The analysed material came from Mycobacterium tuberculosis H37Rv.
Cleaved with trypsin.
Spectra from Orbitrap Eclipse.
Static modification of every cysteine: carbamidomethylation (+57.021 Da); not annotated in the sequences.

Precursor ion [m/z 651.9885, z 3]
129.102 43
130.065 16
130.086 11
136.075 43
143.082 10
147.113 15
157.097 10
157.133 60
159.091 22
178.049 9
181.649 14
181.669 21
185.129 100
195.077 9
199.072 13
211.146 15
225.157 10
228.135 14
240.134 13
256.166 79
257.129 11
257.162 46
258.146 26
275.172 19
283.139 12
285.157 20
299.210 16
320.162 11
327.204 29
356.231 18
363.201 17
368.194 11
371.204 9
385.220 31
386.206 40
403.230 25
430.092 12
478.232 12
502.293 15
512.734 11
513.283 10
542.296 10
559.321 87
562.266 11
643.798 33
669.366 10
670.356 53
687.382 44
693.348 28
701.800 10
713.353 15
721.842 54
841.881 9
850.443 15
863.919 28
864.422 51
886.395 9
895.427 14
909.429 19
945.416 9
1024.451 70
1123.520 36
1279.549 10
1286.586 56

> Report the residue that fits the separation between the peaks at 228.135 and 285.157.
Taking the difference yields 57.022, in agreement with glycine (G), residue mass 57.021.

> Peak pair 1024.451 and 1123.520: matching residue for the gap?
For a gap of 99.069, the match is valine (V), with residue mass 99.068.

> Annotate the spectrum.
363.201  y3 +STR
478.232  y4 +D
693.348  y6 +SK
909.429  y8 +TD
1024.451  y9 +D
512.734  y9++
1123.520  y10 +V
562.266  y10++
1286.586  y11 +Y
643.798  y11++
721.842  y13++ +GV
863.919  y17++
228.135  b3 +AGV
285.157  b4 +G
257.162  a4
320.162  int(GVY)
327.204  int(GIGV)
136.075  Y immonium
864.422  y17++ isotope

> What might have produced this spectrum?
AGVGGGIGVYVDTDSKDSTR (prob. 99%)

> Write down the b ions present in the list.
b3 and b4.

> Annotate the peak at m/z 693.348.
What appears at m/z 693.348 is y6, namely the last 6 residues (SKDSTR), charge 1+.

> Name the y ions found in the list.
y3, y4, y6, y8, y9, y10, y11, y13 and y17.

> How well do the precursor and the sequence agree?
-0.1 ppm, based on a calculated m/z of 651.9886.